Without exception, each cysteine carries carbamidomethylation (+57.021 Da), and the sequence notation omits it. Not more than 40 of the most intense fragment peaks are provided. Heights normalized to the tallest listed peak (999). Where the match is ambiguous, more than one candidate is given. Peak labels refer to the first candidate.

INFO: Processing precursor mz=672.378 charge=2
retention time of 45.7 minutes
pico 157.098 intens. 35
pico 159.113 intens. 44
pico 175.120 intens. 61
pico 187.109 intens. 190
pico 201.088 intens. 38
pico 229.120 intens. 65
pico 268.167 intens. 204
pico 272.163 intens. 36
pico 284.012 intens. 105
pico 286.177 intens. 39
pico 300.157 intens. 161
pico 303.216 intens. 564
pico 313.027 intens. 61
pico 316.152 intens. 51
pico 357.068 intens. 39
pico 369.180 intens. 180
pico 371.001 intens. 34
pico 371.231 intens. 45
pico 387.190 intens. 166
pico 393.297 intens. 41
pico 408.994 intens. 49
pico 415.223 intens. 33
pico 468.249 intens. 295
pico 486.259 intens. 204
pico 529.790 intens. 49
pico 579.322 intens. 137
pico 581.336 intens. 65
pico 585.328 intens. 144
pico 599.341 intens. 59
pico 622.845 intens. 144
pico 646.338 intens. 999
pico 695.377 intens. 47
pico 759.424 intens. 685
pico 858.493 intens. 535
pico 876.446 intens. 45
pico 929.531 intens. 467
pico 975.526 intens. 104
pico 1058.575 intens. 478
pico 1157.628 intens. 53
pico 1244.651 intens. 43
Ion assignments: {"159.11": "a2", "175.12": "y1", "187.11": "b2", "201.09": "internal-EA", "229.12": "internal-VE", "268.17": "b3-H2O", "286.18": "b3", "300.16": "internal-VEA", "303.22": "y2", "316.15": "internal-SVE", "387.19": "internal-SVEA", "415.22": "b4", "468.25": "b5-H2O", "486.26": "b5", "529.79": "y9++", "579.32": "y10++", "585.33": "b6", "622.85": "y11++", "646.34": "y5", "759.42": "y6", "858.49": "y7", "929.53": "y8", "1058.58": "y9"}
Best candidate: VSVEAVLPMDKR (99%)
Backbone bonds with an ion: 9 of 11
Taxon: Homo sapiens
Residues whose order the peaks leave open: P8-D10

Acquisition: Species sampled: Homo sapiens. Peptides were produced with trypsin as the protease. The technique used to fragment the peptides was HCD.